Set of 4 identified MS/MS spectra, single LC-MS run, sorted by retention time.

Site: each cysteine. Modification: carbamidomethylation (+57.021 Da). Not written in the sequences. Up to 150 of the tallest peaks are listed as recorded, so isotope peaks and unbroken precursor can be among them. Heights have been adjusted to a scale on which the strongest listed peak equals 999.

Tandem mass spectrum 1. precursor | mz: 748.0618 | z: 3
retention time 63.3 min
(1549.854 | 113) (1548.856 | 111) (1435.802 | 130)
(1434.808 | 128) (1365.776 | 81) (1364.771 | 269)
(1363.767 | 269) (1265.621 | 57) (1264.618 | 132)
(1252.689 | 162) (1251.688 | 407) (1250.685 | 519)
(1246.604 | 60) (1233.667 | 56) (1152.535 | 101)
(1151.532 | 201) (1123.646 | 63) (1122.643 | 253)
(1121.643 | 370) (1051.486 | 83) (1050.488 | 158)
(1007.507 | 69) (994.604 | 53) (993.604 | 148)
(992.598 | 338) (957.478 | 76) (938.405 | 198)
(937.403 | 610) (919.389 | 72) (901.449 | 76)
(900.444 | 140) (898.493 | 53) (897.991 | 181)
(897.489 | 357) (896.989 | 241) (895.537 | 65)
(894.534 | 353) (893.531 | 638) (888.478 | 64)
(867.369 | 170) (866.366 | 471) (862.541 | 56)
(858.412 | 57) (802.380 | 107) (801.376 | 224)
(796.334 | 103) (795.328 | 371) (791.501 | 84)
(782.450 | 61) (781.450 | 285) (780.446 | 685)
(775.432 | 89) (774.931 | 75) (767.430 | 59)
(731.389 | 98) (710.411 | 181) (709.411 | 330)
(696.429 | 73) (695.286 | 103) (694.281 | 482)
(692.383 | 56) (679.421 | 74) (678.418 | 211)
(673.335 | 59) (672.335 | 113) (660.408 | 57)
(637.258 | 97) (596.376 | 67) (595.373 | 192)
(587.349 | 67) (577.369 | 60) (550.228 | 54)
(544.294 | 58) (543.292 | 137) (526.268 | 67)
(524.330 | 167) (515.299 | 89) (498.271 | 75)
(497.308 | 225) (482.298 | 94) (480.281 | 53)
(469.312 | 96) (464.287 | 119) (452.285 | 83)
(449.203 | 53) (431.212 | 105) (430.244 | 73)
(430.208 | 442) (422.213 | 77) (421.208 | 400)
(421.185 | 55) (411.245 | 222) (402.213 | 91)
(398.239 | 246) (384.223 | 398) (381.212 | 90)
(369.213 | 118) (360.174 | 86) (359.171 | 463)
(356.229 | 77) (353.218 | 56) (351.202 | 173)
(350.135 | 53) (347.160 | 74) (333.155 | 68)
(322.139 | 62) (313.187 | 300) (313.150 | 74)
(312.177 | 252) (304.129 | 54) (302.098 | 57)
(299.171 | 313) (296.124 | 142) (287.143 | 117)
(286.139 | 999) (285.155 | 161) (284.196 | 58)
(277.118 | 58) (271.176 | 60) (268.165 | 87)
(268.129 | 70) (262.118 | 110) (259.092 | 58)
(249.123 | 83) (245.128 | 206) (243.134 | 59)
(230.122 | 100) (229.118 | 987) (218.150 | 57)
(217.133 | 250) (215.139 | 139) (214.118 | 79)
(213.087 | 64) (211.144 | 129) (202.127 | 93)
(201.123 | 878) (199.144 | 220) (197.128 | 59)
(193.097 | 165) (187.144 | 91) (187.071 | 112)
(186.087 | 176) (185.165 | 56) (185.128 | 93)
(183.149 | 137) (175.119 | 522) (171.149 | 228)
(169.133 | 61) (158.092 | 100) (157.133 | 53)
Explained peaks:
  175.119 y1 +R
  312.177 y2 +H
  411.245 y3 +V
  524.330 y4 +L
  595.373 y5 +A
  709.411 y6 +N
  780.446 y7 +A
  893.531 y8 +I
  992.598 y9 +V
  1121.643 y10 +E
  1250.685 y11 +E
  1363.767 y12 +L
  1434.808 y13 +A
  1548.856 y14 +N
  774.931 y14(2+)
  896.989 y16(2+) +PF
  229.118 b2 +VE
  286.139 b3 +G
  449.203 b4 +Y
  158.092 y1-NH3
  692.383 y6-NH3
  1233.667 y11-NH3
  888.478 y16-NH3(2+)
  268.129 b3-H2O
  201.123 a2
  421.208 a4
  157.133 int. AL-CO
  185.128 int. AL
  186.087 int. NA
  187.071 int. EG
  215.139 int. LE-CO
  217.133 int. PF-CO
  243.134 int. LE
  245.128 int. PF
  259.092 int. EE
  262.118 int. FN
  284.196 int. VIA
  299.171 int. NAL
  333.155 int. FNA
  350.135 int. EGY
  359.171 int. PFN
  398.239 int. VIAN
  430.208 int. PFNA
  543.292 int. PFNAL
  672.335 int. PFNALE
  202.127 a2 13C
  230.122 b2 13C
  287.143 b3 13C
  360.174 int. PFN 13C
  422.213 a4 13C
  431.212 int. PFNA 13C
  544.294 int. PFNAL 13C
  596.376 y5 13C
  673.335 int. PFNALE 13C
  710.411 y6 13C
  775.432 y14(2+) 13C
  781.450 y7 13C
  782.450 y7 13C2
  894.534 y8 13C
  895.537 y8 13C2
  897.489 y16(2+) 13C
  897.991 y16(2+) 13C2
  898.493 y16(2+) 13C3
  993.604 y9 13C
  994.604 y9 13C2
  1122.643 y10 13C
  1123.646 y10 13C2
  1251.688 y11 13C
  1252.689 y11 13C2
  1364.771 y12 13C
  1365.776 y12 13C2
  1435.802 y13 13C
  1549.854 y14 13C
Peptide call: VEGYPFNALEEVIANALVHR picked at isotope +1 (0.99)
Molecular formula: C102H157N27O30

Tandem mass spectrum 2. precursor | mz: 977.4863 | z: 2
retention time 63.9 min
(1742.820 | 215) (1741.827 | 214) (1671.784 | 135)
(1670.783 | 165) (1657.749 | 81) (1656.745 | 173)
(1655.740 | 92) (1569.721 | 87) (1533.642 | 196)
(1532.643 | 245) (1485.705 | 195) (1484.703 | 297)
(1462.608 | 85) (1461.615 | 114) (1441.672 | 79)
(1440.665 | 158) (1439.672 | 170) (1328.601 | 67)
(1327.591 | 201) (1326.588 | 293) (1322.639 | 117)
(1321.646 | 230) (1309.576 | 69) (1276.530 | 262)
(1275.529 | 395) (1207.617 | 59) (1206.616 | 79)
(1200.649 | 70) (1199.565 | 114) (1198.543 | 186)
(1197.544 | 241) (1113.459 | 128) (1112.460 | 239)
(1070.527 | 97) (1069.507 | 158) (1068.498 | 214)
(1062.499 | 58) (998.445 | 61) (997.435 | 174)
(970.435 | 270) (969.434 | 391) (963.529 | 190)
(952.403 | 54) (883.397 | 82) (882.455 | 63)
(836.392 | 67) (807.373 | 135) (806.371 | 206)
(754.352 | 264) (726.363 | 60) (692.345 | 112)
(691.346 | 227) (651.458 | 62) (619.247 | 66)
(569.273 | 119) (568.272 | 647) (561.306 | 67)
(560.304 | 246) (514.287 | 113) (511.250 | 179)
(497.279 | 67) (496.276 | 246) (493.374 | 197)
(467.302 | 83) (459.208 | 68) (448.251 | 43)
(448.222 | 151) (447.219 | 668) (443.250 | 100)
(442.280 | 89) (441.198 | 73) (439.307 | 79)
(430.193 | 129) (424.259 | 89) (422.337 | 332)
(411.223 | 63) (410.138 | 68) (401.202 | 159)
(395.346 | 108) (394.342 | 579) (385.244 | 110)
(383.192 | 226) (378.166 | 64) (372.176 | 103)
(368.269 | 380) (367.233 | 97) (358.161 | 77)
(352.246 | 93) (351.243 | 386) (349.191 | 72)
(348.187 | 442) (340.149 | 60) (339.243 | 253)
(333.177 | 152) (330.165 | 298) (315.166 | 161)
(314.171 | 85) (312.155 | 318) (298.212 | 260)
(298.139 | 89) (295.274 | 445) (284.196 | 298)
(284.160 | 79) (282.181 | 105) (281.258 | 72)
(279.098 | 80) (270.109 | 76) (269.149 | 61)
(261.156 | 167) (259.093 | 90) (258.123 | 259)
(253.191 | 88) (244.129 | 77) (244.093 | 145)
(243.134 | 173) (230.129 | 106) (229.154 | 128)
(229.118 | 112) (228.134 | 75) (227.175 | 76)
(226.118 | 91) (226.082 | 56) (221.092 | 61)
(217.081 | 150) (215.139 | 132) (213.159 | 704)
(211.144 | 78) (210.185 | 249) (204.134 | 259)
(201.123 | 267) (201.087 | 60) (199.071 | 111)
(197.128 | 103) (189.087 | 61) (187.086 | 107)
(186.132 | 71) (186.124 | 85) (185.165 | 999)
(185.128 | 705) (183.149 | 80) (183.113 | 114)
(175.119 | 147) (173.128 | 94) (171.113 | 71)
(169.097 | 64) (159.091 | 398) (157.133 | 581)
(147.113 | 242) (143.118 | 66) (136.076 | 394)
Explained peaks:
  147.113 y1 +K
  204.134 y2 +G
  333.177 y3 +E
  447.219 y4 +N
  560.304 y5 +I
  691.346 y6 +M
  806.371 y7 +D
  969.434 y8 +Y
  1068.498 y9 +V
  1197.544 y10 +E
  1326.588 y11 +E
  1439.672 y12 +L
  1655.740 y14 +SE
  185.128 b2 +AI
  298.212 b3 +L
  385.244 b4 +S
  514.287 b5 +E
  186.124 y2-H2O
  315.166 y3-H2O
  430.193 y4-NH3
  952.403 y8-NH3
  367.233 b4-H2O
  496.276 b5-H2O
  157.133 a2
  312.155 int. LSE-H2O
  330.165 int. LSE
  340.149 int. EEV-H2O
  358.161 int. EEV
  372.176 int. ELE
  378.166 int. VYD
  410.138 int. YDM
  443.250 int. ILSE
  459.208 int. SELE
  136.076 imm. Y
  186.132 b2 13C
  448.222 y4 13C
  497.279 b5-H2O 13C
  561.306 y5 13C
  692.345 y6 13C
  807.373 y7 13C
  970.435 y8 13C
  1069.507 y9 13C
  1198.543 y10 13C
  1327.591 y11 13C
  1328.601 y11 13C2
  1440.665 y12 13C
  1441.672 y12 13C2
  1656.745 y14 13C
  1657.749 y14 13C2
Peptide call: AILSELEEVYDMINEGK picked at isotope +1 (0.99)
Molecular formula: C85H137N19O31S

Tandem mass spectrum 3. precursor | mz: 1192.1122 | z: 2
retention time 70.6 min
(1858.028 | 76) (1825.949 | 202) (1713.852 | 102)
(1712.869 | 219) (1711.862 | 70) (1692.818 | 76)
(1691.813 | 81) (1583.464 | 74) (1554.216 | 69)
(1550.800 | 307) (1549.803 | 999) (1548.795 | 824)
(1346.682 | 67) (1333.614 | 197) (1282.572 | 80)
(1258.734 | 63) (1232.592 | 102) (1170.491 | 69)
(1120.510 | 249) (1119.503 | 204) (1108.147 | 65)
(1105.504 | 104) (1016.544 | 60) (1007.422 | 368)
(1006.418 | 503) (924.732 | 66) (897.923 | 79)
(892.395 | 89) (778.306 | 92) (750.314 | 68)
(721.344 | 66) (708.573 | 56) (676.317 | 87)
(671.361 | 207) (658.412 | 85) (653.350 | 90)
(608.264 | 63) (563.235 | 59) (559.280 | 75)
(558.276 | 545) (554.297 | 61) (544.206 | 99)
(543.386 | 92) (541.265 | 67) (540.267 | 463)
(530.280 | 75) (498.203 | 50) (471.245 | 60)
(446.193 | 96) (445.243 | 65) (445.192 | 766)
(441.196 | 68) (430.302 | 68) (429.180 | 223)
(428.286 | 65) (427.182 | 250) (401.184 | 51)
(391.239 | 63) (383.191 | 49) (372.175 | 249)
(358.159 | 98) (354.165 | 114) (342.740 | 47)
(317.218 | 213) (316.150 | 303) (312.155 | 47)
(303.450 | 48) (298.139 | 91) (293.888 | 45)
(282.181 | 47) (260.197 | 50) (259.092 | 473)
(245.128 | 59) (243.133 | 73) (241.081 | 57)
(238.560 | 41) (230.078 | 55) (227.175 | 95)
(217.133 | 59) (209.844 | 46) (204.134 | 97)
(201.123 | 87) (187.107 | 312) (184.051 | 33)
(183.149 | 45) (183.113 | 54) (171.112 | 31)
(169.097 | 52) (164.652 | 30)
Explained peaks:
  204.134 y2 +GK
  317.218 y3 +I
  430.302 y4 +I
  543.386 y5 +I
  658.412 y6 +D
  1548.795 y14
  1711.862 y15 +Y
  187.107 b2 +SV
  316.150 b3 +E
  445.192 b4 +E
  558.276 b5 +I
  671.361 b6 +L
  169.097 b2-H2O
  298.139 b3-H2O
  427.182 b4-H2O
  540.267 b5-H2O
  653.350 b6-H2O
  530.280 a5
  354.165 int. EEI-H2O
  358.159 int. VEE
  372.175 int. EEI
  429.180 int. PAME
  445.243 int. LYPA
  471.245 int. VEEI
  544.206 int. PAMED
  446.193 b4 13C
  541.265 b5-H2O 13C
  559.280 b5 13C
  1549.803 y14 13C
  1550.800 y14 13C2
  1712.869 y15 13C
Peptide call: SVEEILYPAMEDYALDIIIGK picked at isotope +1 (0.95)
Molecular formula: C109H172N22O35S

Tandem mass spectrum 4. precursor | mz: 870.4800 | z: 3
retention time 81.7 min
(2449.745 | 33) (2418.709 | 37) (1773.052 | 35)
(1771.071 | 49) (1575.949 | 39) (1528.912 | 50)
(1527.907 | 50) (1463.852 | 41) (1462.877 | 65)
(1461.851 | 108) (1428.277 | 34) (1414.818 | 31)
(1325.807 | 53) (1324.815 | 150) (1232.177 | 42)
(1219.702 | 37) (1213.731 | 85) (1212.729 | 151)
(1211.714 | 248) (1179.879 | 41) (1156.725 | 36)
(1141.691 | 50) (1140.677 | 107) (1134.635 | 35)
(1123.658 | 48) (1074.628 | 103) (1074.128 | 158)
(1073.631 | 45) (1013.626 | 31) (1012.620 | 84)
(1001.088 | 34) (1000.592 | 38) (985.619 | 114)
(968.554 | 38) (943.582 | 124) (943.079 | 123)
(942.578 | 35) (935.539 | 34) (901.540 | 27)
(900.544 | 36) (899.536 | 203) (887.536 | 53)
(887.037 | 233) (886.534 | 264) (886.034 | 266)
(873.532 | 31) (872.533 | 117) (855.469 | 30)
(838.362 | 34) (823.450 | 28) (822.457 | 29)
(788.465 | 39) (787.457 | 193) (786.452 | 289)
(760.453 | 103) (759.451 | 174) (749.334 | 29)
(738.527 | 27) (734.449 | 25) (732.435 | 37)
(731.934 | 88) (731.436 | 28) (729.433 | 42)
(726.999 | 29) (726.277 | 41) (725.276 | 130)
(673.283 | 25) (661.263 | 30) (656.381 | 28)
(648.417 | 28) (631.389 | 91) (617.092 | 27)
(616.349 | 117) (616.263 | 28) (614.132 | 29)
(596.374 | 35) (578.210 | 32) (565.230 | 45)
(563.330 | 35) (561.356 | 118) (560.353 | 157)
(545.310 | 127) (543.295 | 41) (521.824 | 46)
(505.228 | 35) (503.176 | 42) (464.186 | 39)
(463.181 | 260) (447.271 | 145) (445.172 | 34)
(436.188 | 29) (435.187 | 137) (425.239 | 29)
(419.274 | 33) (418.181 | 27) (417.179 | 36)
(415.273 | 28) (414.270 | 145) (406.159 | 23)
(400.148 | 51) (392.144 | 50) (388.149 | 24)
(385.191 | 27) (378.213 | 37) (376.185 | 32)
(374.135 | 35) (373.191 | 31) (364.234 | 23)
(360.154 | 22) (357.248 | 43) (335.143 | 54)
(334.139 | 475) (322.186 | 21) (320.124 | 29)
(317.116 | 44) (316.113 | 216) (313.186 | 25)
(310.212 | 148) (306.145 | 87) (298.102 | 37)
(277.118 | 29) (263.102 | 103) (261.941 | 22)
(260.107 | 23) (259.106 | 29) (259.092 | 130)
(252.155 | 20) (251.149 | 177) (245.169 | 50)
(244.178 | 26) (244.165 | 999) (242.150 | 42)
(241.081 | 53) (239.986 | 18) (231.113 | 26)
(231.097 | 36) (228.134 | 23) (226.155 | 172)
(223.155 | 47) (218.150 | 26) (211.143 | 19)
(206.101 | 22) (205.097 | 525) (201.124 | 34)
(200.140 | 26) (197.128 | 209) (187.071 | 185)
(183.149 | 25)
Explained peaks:
  244.165 y2 +PK
  357.248 y3 +L
  414.270 y4 +G
  545.310 y5 +M
  616.349 y6 +A
  729.433 y7 +L
  786.452 y8 +G
  899.536 y9 +L
  1012.620 y10 +L
  1140.677 y11 +Q
  1211.714 y12 +A
  1461.851 y14 +HL
  731.436 y14(2+)
  1771.071 y17 +PVL
  886.034 y17(2+)
  942.578 y18(2+) +I
  1073.631 y20(2+) +FD
  205.097 b2 +FG
  334.139 b3 +E
  463.181 b4 +E
  725.276 b6 +FD
  838.362 b7 +I
  226.155 y2-H2O
  1123.658 y11-NH3
  445.172 b4-H2O
  306.145 a3
  435.187 a4
  183.149 int. IP-CO
  187.071 int. GE
  197.128 int. PV
  211.143 int. IP
  223.155 int. LH-CO
  231.097 int. EE-CO
  241.081 int. EE-H2O
  242.150 int. QL
  251.149 int. LH
  259.092 int. EE
  259.106 int. EF-H2O
  260.107 int. AMG
  263.102 int. FD
  277.118 int. EF
  298.102 int. GEE-H2O
  310.212 int. IPV
  313.186 int. LAQ
  316.113 int. GEE
  322.186 int. HLA
  364.234 int. LHL
  373.191 int. GLAM
  374.135 int. EFD-H2O
  376.185 int. FDI
  388.149 int. EEF-H2O
  392.144 int. EFD
  406.159 int. EEF
  425.239 int. DIPV
  447.271 int. PVLH
  505.228 int. EFDI
  560.353 int. PVLHL
  631.389 int. PVLHLA
  206.101 b2 13C
  245.169 y2 13C
  252.155 int. LH 13C
  317.116 int. GEE 13C
  335.143 b3 13C
  415.273 y4 13C
  436.188 a4 13C
  464.186 b4 13C
  561.356 int. PVLHL 13C
  726.277 b6 13C
  731.934 y14(2+) 13C
  732.435 y14(2+) 13C2
  787.457 y8 13C
  788.465 y8 13C2
  886.534 y17(2+) 13C
  887.037 y17(2+) 13C2
  887.536 y17(2+) 13C3
  900.544 y9 13C
  901.540 y9 13C2
  943.079 y18(2+) 13C
  943.582 y18(2+) 13C2
  1013.626 y10 13C
  1074.128 y20(2+) 13C
  1074.628 y20(2+) 13C2
  1141.691 y11 13C
Peptide call: FGEEFDIPVLHLAQLLGLAMGLPK picked at isotope +1 (0.99)
Molecular formula: C123H194N28O32S

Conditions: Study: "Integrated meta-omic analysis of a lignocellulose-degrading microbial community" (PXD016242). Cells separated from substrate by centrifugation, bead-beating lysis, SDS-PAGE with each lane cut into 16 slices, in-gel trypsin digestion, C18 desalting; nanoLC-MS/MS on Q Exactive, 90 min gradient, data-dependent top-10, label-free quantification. Sample conditions: organism: SEM1b microbial consortium (Ruminiclostridium thermocellum, Coprothermobacter proteolyticus, Methanothermobacter thermautotrophicus and others); material: cells from culture; medium: spruce cellulose medium; time: 13 h. The enzyme used for digestion was trypsin. Note that the data were acquired on Q Exactive with HCD fragmentation.